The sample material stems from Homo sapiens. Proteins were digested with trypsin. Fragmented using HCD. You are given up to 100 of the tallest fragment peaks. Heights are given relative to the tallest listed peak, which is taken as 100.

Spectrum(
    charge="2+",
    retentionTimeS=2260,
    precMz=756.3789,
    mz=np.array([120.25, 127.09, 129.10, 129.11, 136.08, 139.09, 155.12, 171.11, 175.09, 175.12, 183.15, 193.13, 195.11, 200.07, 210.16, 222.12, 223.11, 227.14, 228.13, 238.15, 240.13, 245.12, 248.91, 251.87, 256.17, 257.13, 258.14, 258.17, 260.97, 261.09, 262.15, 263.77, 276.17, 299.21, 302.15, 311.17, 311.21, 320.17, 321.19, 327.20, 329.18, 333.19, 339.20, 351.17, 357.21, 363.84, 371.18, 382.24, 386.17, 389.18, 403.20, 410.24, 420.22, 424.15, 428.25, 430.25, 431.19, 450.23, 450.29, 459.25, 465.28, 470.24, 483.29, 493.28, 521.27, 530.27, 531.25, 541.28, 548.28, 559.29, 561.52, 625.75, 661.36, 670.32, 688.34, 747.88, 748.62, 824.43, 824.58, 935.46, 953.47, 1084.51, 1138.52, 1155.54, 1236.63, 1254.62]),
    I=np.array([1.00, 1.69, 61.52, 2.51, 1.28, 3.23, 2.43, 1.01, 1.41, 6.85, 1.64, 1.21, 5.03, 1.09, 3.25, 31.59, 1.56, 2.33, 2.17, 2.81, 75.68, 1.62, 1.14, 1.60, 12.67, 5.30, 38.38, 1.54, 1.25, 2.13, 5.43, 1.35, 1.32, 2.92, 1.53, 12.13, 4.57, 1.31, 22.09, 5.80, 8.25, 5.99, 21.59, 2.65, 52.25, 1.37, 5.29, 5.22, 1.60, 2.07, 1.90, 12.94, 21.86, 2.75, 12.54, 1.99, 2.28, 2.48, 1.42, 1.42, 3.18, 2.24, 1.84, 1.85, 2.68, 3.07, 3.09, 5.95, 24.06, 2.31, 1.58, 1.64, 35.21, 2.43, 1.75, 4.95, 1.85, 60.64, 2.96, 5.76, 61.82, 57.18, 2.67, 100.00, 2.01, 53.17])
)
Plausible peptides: {"EKVAMEYLQSASR": "confident"}
Bond coverage: 11 of 12 | Protein: Receptor-type tyrosine-protein phosphatase R (PTPRR, Q15256) | Residues: 364-376 | Organism: Homo sapiens | Neutral mass: 1510.743 Da
Annotated peaks:
- 129.11: imm. R
- 136.08: imm. Y
- 171.11: internal VA
- 175.12: y1
- 240.13: b2-H2O
- 245.12: y2-NH3
- 258.14: b2
- 261.09: internal ME
- 262.15: y2
- 299.21: internal KVA
- 302.15: internal VAM
- 311.17: internal LQS-H2O
- 329.18: internal LQS
- 333.19: y3
- 339.20: b3-H2O
- 357.21: b3
- 410.24: b4-H2O
- 420.22: y4
- 424.15: internal MEY
- 428.25: b4
- 430.25: internal KVAM
- 431.19: internal VAME
- 530.27: y5-H2O
- 531.25: y5-NH3
- 541.28: b5-H2O
- 548.28: y5
- 559.29: b5
- 661.36: y6
- 670.32: b6-H2O
- 688.34: b6
- 824.43: y7
- 935.46: y8-H2O
- 953.47: y8
- 1084.51: y9
- 1138.52: y10-NH3
- 1155.54: y10
- 1254.62: y11